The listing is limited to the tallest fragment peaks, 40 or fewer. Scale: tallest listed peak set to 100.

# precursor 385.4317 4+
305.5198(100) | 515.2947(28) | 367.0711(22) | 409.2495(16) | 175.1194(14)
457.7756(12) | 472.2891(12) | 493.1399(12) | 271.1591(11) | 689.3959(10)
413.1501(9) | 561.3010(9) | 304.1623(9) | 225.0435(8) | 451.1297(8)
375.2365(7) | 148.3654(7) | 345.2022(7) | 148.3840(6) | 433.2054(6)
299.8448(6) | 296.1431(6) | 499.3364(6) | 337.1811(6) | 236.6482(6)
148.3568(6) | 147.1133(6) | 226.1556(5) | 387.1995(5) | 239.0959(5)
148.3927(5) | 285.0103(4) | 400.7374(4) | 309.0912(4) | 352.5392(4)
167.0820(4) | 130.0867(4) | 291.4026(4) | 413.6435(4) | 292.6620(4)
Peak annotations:
  175.1194 y1
  226.1556 int. PK
  304.1623 y2
  305.5198 y7³⁺
  345.2022 y5²⁺
  400.7374 y6-NH3²⁺
  409.2495 y6²⁺
  433.2054 y3
  457.7756 y7²⁺
  515.2947 y8²⁺
  561.3010 y4
  689.3959 y5
Match: NPMS[Phospho]DPKKKEER
Confidence: 0.99
Precursor mass error: +1.1 ppm

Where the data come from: Organisms in this study: Saccharomyces cerevisiae and Homo sapiens. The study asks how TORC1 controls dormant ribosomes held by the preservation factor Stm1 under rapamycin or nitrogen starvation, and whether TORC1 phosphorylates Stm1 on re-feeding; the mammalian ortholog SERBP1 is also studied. Sample details: extract: phosphopeptides (Fe(III)-IMAC enrichment). Analysis was carried out on Orbitrap Fusion Lumos.